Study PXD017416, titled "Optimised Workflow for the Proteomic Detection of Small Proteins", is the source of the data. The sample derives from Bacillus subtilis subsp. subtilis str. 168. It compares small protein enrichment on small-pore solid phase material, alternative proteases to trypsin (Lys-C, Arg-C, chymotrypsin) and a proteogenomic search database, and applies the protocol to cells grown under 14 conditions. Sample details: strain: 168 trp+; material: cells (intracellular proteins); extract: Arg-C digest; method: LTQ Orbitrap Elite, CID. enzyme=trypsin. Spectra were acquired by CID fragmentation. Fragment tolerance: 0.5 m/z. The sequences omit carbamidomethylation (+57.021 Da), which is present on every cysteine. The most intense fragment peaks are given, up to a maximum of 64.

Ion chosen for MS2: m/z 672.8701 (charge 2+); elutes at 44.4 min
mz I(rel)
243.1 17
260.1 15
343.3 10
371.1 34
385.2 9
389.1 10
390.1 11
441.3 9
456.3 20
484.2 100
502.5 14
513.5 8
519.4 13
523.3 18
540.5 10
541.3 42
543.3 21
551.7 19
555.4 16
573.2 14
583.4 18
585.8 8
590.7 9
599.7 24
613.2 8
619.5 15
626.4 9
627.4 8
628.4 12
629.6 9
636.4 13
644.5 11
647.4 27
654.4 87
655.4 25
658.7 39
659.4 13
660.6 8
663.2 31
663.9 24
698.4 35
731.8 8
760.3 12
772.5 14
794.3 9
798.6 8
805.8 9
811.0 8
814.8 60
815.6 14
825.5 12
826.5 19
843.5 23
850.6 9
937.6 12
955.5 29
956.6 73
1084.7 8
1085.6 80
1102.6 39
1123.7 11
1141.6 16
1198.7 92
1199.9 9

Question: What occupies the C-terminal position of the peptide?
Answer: Glutamine, i.e. Q.

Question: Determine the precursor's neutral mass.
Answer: The expression (m/z − 1.00728) × 2 evaluates to 1343.726 Da.

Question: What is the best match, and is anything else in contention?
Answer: LEFEKPVIELQ [99%]

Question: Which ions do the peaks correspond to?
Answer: b2 243.1 | y2 260.1 | y3 389.1 | b3 390.1 | y4 502.5 | y5-H2O 583.4 | b5 647.4 | precursor-H2O 2+ 663.9 | y6 698.4 | b7-H2O 825.5 | y7 826.5 | b7 843.5 | y8-H2O 937.6 | y8 955.5 | b8 956.6 | y9-H2O 1084.7 | b9 1085.6 | y9 1102.6 | b10 1198.7 | b10 iso1 1199.9

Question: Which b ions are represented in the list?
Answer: b2, b3, b5, b7, b8, b9 and b10.

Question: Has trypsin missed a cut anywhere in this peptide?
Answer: No site was missed.